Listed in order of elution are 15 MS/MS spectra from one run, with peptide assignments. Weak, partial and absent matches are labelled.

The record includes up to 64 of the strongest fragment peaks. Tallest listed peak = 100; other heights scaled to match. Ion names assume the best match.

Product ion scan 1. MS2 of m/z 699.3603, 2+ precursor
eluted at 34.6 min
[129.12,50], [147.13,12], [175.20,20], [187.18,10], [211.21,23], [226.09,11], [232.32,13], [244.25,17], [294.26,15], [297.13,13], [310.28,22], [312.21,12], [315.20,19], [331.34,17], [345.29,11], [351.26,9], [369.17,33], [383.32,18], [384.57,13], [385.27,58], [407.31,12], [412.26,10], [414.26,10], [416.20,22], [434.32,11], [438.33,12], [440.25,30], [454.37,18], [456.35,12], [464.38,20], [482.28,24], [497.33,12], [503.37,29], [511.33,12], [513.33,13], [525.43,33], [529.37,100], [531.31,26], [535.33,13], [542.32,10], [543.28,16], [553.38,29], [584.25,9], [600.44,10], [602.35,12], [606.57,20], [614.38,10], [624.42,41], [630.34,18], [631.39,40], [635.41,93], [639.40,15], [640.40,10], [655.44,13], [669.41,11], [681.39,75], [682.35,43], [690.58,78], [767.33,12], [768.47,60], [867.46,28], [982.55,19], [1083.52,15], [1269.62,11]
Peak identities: y1 at 175.20; y2 at 232.32; y3 at 345.29; y5 at 503.37; y6 at 631.39; y7 at 768.47; y8 at 867.46; y8++ at 434.32; y10 at 1083.52; y10++ at 542.32; y12 at 1269.62; y12++ at 635.41; b3 at 315.20; b5 at 531.31; b6 at 630.34; b7 at 767.33; y6-NH3 at 614.38; b3-H2O at 297.13; b5-H2O at 513.33; a6 at 602.35; b4 or y4 at 416.20; y9 or b9 at 982.55; precursor-H2O++ at 690.58
Peptide: KGETDVHQSALGR (confidence 99%)

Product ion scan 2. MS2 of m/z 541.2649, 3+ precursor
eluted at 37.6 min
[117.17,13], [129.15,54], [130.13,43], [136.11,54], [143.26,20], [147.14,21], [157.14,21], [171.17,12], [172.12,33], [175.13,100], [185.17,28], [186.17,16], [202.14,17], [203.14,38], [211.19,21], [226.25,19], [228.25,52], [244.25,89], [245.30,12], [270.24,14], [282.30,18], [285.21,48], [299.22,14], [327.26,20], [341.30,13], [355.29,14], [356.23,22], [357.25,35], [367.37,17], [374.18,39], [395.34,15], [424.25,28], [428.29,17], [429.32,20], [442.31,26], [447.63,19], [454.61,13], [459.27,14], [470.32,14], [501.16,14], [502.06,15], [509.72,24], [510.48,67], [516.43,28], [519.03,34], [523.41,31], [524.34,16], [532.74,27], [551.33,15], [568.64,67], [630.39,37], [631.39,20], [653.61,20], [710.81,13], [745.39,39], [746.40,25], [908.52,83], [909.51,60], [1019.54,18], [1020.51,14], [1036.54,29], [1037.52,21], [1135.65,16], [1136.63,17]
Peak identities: y1 at 147.14; y2 at 244.25; y4 at 429.32; y5 at 516.43; y6 at 630.39; y7 at 745.39; y8 at 908.52; y9 at 1036.54; y9++ at 519.03; y10 at 1135.65; y10++ at 568.64; y12++ at 653.61; b2 at 203.14; b4 at 374.18; y1-H2O at 129.15; y2-H2O at 226.25; y3-NH3 at 355.29; y9-NH3 at 1019.54; b2-H2O at 185.17; b3-H2O at 299.22; b4-H2O at 356.23; b5-NH3 at 470.32; a2 at 175.13; a5 at 459.27; imm. Y at 136.11; y8 isotope at 909.51; y9-NH3 isotope at 1020.51; y9 isotope at 1037.52
Peptide: DSNGIVQYDNSGKPK (confidence 99%)

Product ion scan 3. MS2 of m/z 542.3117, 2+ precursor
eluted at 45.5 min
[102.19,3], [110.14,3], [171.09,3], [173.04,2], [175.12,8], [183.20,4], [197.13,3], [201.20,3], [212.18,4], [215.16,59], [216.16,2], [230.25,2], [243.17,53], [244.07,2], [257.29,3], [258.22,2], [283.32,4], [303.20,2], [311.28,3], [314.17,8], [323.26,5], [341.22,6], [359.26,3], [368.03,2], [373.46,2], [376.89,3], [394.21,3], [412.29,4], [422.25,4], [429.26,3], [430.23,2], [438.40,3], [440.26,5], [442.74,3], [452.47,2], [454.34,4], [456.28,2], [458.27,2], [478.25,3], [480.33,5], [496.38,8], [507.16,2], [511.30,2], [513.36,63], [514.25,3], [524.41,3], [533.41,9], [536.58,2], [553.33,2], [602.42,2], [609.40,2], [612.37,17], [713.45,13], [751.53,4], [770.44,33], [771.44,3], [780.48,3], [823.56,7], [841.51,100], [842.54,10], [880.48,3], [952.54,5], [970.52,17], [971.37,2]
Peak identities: y1 at 175.12; y2 at 303.20; y4 at 513.36; y5 at 612.37; y6 at 713.45; y7 at 770.44; y8 at 841.51; y9 at 970.52; b2 at 243.17; b3 at 314.17; y4-NH3 at 496.38; y8-H2O at 823.56; y9-H2O at 952.54; b6-H2O at 553.33; a2 at 215.16; precursor-H2O++ at 533.41; y4 isotope at 514.25; y7 isotope at 771.44; y8 isotope at 842.54; y9 isotope at 971.37
Peptide: IEAGTVPLQR (confidence 99%)

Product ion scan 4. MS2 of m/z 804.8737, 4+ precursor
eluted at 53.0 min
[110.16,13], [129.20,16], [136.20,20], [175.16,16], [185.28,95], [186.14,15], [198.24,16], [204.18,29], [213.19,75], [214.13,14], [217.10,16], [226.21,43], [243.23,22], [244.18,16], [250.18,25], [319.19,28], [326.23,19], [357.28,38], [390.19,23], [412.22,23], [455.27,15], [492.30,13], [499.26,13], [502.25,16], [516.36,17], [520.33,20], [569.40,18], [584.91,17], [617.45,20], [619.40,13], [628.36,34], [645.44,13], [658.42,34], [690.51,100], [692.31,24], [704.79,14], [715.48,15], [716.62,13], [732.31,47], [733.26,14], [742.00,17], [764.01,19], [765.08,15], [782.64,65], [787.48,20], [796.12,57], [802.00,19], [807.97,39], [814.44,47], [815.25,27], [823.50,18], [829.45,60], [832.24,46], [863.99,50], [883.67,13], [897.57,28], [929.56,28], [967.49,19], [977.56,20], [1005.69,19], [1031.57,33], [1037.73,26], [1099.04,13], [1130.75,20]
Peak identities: y1 at 175.16; y3 at 319.19; y6 at 692.31; y9 at 1031.57; y9++ at 516.36; y10++ at 584.91; y12++ at 690.51; y13++ at 764.01; y14++ at 814.44; y15++ at 863.99; y18++ at 1037.73; y20++ at 1130.75; y23+++ at 883.67; b2 at 213.19; b3 at 326.23; b4 at 455.27; b5 at 569.40; b6 at 732.31; b7 at 829.45; a2 at 185.28; y16++ or a8 at 929.56; imm. H at 110.16; imm. Y at 136.20; b6 isotope at 733.26
Peptide: LVIENYPQGESEMVTM[Oxidation]PNHPNKPEM[Oxidation]GSR (confidence 99%)

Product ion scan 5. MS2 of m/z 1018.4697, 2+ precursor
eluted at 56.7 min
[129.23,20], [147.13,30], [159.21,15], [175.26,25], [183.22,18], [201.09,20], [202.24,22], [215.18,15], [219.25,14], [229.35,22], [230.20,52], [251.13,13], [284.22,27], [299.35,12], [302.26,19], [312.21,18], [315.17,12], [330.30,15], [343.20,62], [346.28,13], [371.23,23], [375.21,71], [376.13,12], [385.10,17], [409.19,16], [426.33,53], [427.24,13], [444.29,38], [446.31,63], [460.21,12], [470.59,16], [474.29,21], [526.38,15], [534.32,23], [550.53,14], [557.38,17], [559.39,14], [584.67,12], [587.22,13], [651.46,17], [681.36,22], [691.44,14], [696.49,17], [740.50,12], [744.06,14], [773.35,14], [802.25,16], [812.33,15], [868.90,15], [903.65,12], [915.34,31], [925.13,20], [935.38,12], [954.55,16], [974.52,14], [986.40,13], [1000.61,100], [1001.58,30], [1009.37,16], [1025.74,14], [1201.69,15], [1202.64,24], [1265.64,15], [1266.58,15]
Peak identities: y1 at 147.13; y3 at 375.21; y4 at 446.31; y5 at 559.39; y6 at 696.49; b2 at 230.20; b3 at 343.20; b4 at 444.29; y1-H2O at 129.23; b4-H2O at 426.33; b5-H2O at 557.38; a3 at 315.17; precursor-H2O++ at 1009.37; y3 isotope at 376.13
Peptide: NDLTMTGDYSNQHLAPMK (confidence 90%)

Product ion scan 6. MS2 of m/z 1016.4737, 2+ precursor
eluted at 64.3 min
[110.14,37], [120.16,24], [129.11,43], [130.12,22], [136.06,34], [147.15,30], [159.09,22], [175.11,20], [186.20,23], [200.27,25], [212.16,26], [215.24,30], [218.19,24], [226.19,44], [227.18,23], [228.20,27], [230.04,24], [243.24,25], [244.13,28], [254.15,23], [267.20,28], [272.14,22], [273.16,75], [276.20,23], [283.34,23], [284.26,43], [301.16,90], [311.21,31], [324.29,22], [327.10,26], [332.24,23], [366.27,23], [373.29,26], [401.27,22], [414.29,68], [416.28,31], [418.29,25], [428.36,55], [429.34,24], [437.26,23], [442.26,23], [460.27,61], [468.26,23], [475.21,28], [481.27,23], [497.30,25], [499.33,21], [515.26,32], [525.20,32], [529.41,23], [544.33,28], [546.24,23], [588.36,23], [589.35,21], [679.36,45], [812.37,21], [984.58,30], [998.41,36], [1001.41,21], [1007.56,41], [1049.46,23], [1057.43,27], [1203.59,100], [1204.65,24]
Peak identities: y1 at 147.15; y2 at 276.20; y4 at 418.29; y7 at 679.36; y11 at 1049.46; y11++ at 525.20; y13 at 1203.59; b2 at 301.16; b3 at 414.29; b4 at 515.26; y1-H2O at 129.11; y4-NH3 at 401.27; b4-H2O at 497.30; b8-NH3 at 812.37; a2 at 273.16; precursor-H2O++ at 1007.56; imm. F at 120.16; imm. W at 159.09; y13 isotope at 1204.65
Peptide: NWLTADGAPGPSGEGGFAAEK (confidence 90%)

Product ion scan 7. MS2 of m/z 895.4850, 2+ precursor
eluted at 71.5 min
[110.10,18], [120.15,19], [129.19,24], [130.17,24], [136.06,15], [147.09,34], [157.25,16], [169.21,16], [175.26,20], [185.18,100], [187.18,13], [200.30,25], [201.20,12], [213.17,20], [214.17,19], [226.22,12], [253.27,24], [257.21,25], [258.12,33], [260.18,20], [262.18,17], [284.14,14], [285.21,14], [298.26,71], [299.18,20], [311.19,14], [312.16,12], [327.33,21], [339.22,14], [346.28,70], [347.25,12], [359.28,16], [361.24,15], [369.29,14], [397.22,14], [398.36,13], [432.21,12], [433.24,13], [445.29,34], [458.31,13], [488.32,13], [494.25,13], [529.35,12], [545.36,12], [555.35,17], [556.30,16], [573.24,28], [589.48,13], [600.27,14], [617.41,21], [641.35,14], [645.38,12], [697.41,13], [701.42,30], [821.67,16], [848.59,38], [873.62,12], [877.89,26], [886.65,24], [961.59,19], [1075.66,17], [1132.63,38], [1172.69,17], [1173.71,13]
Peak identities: y1 at 147.09; y3 at 346.28; y4 at 445.29; y5 at 573.24; y6 at 701.42; y7 at 848.59; y8 at 961.59; y9 at 1075.66; y10 at 1132.63; b2 at 185.18; b3 at 298.26; b4 at 397.22; y2-H2O at 257.21; y5-H2O at 555.35; b5-NH3 at 494.25; b6-NH3 at 641.35; b7-H2O at 697.41; a2 at 157.25; a4 at 369.29; precursor-H2O++ at 886.65; imm. F at 120.15
Peptide: IAIVNM[Oxidation]GNLFQQVAQK (confidence 99%)

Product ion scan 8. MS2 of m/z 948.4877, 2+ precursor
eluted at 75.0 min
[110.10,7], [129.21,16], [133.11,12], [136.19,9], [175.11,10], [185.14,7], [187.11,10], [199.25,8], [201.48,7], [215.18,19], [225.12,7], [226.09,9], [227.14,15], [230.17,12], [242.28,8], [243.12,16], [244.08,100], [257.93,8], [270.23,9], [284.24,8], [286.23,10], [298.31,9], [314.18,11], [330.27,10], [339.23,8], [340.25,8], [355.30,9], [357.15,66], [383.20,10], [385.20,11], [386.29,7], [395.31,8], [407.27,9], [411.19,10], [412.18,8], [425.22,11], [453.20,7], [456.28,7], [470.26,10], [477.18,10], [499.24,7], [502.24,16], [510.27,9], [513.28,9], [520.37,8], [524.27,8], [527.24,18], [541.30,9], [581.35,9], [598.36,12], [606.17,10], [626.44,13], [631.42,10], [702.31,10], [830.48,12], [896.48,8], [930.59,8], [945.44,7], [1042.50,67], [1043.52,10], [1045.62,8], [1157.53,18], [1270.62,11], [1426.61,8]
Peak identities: y4 at 502.24; y5 at 631.42; y6 at 702.31; y7 at 830.48; y8 at 945.44; y9 at 1042.50; y10 at 1157.53; y11 at 1270.62; y13 at 1426.61; b2 at 244.08; b3 at 357.15; b4 at 470.26; b5 at 527.24; b6 at 626.44; y2-H2O at 242.28; y2-NH3 at 243.12; b2-H2O at 226.09; b2-NH3 at 227.14; b3-H2O at 339.23; b4-NH3 at 453.20; b5-NH3 at 510.27; a5 at 499.24; a6 at 598.36; y9 isotope at 1043.52
Peptide: DQLLGVIDPDQAENQIK (confidence 99%)

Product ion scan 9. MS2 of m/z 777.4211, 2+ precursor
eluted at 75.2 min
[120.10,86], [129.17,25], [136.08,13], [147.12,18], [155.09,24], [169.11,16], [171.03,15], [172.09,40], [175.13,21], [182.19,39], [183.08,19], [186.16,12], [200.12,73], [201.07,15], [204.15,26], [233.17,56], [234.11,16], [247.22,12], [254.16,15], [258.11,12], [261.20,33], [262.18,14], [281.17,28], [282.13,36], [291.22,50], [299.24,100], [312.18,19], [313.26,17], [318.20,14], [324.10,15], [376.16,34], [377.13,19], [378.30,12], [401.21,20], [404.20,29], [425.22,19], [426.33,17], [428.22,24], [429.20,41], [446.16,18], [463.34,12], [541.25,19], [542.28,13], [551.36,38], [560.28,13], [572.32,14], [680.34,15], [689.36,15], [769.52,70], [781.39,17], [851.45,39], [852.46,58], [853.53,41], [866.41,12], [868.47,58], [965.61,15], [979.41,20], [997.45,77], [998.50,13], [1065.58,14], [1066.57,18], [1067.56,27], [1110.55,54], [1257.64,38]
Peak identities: y1 at 175.13; y2 at 312.18; y3 at 425.22; y7 at 851.45; y9 at 1065.58; b2 at 261.20; b3 at 376.16; b5-H2O at 572.32; a1 at 120.10; a2 at 233.17
Peptide: M[Oxidation]IDITLPLTDIHR (confidence 90%)

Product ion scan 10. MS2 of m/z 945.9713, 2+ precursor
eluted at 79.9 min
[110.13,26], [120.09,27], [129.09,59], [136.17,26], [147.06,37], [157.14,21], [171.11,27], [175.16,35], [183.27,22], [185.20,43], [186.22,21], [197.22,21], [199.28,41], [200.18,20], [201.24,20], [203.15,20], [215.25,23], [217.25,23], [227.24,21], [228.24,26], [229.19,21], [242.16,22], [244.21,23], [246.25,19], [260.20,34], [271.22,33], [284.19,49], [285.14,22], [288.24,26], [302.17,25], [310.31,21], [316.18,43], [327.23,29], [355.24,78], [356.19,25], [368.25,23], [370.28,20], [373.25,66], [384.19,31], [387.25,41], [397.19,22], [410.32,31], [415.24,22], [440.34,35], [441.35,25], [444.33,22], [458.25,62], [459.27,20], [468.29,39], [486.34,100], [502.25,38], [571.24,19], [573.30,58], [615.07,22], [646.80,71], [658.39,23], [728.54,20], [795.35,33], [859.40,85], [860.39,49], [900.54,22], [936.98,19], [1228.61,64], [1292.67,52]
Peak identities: y1 at 147.06; y11 at 1292.67; y11++ at 646.80; b2 at 185.20; b3 at 316.18; b5 at 486.34; y1-H2O at 129.09; b5-H2O at 468.29; a2 at 157.14; a3 at 288.24; precursor-H2O++ at 936.98
Peptide: IAMLGIPPSDM[Oxidation]SIDWTK (confidence 90%)

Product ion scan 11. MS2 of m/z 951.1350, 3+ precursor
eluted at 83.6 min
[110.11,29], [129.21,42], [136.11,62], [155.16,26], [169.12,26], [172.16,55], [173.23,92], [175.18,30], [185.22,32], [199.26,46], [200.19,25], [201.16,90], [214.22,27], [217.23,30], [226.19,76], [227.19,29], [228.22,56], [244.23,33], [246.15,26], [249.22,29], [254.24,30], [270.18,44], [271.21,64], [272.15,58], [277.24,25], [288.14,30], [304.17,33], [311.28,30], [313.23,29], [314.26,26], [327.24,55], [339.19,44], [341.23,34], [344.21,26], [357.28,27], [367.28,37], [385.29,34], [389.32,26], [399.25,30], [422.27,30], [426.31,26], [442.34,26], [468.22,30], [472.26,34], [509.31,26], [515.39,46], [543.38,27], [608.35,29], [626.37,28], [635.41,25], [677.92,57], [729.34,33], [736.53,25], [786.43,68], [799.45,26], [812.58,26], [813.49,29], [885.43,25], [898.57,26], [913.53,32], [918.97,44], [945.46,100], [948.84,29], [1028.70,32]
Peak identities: y2 at 244.23; y5 at 543.38; y12++ at 677.92; y14+++ at 509.31; y15++ at 813.49; y17++ at 913.53; y18++ at 948.84; y24+++ at 812.58; b2 at 201.16; b3 at 288.14; y2-H2O at 226.19; b3-H2O at 270.18; b4-H2O at 399.25; a2 at 173.23; precursor-H2O+++ at 945.46; imm. H at 110.11
Peptide: SLSEPGALEAAAETGLPVSLM[Oxidation]HMQGNPK (confidence 45%); alternatively SLSEPGALEAAAETGLPVSLMHM[Oxidation]QGNPK (confidence 45%)
Same sequence; the site is what is uncertain.

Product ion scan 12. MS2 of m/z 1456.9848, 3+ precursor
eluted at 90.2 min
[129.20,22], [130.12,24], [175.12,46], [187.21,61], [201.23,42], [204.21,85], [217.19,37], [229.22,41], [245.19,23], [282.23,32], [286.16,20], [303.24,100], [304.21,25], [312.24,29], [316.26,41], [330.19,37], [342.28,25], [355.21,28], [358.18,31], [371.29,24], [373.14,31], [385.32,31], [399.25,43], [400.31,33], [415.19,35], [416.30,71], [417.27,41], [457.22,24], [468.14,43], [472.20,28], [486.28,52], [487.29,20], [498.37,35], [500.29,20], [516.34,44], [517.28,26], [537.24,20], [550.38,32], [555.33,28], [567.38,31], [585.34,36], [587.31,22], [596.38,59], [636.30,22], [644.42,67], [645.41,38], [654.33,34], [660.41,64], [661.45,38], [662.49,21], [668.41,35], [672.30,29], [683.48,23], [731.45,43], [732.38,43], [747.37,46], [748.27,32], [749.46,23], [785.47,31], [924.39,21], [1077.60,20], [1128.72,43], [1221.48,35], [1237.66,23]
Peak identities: y2 at 204.21; y3 at 303.24; y4 at 416.30; y6 at 644.42; y7 at 731.45; y11 at 1221.48; b2 at 187.21; b4 at 415.19; b5 at 516.34; y1-H2O at 129.20; y1-NH3 at 130.12; y3-NH3 at 286.16; b3-H2O at 282.23; b6-H2O at 585.34; b7-H2O at 672.30; b10-NH3 at 1077.60
Peptide: VSIDTSSLQYENDDLM[Oxidation]RPDFNNDDYAIAC[Carbamidomethyl]C[Carbamidomethyl]VSPMIVGK (confidence 55%); alternatively VSIDTSSLQYENDDLMRPDFNNDDYAIAC[Carbamidomethyl]C[Carbamidomethyl]VSPM[Oxidation]IVGK (confidence 5%)
Same sequence; the site is what is uncertain.

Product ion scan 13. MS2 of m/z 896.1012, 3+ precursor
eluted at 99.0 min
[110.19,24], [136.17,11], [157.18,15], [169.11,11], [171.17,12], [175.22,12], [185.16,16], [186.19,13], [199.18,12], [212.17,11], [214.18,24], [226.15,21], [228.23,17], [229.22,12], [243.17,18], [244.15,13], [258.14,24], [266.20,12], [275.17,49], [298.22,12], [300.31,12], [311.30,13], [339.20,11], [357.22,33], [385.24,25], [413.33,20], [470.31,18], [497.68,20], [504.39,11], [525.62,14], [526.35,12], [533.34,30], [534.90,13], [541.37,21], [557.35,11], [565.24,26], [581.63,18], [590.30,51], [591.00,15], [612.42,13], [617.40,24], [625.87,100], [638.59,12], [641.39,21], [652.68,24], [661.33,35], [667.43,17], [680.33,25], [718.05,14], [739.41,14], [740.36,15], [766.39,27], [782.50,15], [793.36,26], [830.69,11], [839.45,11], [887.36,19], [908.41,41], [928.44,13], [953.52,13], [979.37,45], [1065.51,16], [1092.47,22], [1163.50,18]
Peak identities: y1 at 175.22; y4 at 565.24; y5 at 680.33; y6 at 793.36; y7 at 908.41; y8 at 979.37; y9 at 1092.47; y10 at 1163.50; b2 at 214.18; b3 at 311.30; b7 at 739.41; b9 at 953.52; b12++ at 641.39
Peptide: VNPAEDIDVINTELALADLDTC[Carbamidomethyl]ER (confidence 99%)

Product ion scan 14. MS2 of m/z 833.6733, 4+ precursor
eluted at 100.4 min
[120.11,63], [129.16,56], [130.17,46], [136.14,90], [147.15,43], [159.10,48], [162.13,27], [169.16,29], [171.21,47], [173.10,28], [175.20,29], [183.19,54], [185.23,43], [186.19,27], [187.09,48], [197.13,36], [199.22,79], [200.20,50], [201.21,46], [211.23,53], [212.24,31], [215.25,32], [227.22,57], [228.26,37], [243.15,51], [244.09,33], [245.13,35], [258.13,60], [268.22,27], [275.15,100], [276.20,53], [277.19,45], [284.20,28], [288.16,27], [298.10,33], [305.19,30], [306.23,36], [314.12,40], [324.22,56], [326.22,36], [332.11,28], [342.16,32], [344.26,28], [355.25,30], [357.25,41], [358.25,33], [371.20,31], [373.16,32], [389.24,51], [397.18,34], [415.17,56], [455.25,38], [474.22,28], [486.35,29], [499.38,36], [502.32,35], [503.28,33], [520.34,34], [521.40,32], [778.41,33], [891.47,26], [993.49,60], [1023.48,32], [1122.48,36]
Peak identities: y1 at 147.15; y3 at 389.24; y4 at 502.32; y8++ at 474.22; b2 at 227.22; b3 at 314.12; b4 at 371.20; b5 at 499.38; y1-H2O at 129.16; a2 at 199.22; imm. Y at 136.14; imm. W at 159.10
Peptide: IISGQPLIYGQSITDPC[Carbamidomethyl]LNWEDTEVLLEK (confidence 90%)

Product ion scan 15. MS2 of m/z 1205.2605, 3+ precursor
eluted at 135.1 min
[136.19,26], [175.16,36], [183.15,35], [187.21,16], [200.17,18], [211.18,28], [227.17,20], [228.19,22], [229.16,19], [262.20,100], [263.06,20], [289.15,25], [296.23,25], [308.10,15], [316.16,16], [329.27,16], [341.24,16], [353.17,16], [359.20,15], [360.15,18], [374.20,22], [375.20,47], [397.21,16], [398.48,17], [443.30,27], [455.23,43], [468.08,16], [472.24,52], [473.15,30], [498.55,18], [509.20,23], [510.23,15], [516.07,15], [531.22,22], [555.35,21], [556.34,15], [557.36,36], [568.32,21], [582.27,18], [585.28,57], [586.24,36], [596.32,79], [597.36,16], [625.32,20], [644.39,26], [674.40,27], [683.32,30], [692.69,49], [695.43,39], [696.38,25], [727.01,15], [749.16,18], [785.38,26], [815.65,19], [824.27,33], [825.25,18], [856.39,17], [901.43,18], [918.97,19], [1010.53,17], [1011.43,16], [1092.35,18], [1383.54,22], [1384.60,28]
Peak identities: y1 at 175.16; y2 at 289.15; y4 at 509.20; y5 at 596.32; y6 at 695.43; y7 at 824.27; y8 at 1010.53; y11 at 1383.54; b2 at 262.20; b3 at 375.20; b4 at 472.24; b5 at 585.28; b4-NH3 at 455.23; b5-NH3 at 568.32; a5 at 557.36; imm. Y at 136.19; y5 isotope at 597.36; y7 isotope at 825.25
Peptide: FNLPIPTATGGATQSGYLTLNLPEM[Oxidation]WEVSGYNR (confidence 90%)

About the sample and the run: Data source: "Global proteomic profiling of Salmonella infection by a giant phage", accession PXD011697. The analysed material came from Salmonella phage SPN3US. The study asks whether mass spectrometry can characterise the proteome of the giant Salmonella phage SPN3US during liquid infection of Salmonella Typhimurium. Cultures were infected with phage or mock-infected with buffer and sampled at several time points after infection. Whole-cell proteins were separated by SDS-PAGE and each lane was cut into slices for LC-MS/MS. Proteolysis was carried out with trypsin. The mass spectrometer was Orbitrap Fusion Lumos. Fragment tolerance: 0.5 m/z.